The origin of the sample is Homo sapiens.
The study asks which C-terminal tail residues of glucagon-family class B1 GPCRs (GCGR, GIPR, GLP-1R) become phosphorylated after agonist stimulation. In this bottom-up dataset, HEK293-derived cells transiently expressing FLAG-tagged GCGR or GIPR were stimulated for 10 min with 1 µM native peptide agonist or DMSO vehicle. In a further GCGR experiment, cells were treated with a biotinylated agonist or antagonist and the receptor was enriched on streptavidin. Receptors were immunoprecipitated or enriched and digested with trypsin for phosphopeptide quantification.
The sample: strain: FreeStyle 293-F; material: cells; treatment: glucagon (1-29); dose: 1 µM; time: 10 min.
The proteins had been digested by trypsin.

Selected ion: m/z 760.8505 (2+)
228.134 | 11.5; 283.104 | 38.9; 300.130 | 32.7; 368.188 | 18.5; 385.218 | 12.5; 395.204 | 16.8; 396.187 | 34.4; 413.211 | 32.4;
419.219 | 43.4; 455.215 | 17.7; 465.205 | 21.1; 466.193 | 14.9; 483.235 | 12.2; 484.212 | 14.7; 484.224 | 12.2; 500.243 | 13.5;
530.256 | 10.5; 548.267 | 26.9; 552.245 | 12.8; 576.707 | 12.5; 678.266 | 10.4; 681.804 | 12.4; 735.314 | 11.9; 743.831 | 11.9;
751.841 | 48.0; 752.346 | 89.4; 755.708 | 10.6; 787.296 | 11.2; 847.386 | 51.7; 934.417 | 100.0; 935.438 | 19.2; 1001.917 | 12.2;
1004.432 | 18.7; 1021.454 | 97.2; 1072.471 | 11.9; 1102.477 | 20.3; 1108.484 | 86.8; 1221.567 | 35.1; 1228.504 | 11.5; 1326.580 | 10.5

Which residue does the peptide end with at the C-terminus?
Lysine (K)

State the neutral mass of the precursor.
The neutral mass is 1519.686 Da, from (m/z − 1.00728) × 2.

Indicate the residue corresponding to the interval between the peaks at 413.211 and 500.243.
Peak-to-peak difference 87.032; matches serine (S), residue mass 87.032.

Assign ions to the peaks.
419.219: y4
548.267: y5
847.386: y8
934.417: y9
1021.454: y10
1108.484: y11
1221.567: y12
300.130: b3
413.211: b4
500.243: b5
1102.477: b11
530.256: y5-18
1004.432: y10-17
283.104: b3-17
395.204: b4-18
396.187: b4-17
1228.504: b13-18
385.218: a4
751.841: parent-18^2
752.346: parent-17^2
228.134: int. NL

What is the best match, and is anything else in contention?
QGNLSSSGNQEGSQK
Conf.: 99%
Other possibilities: nothing close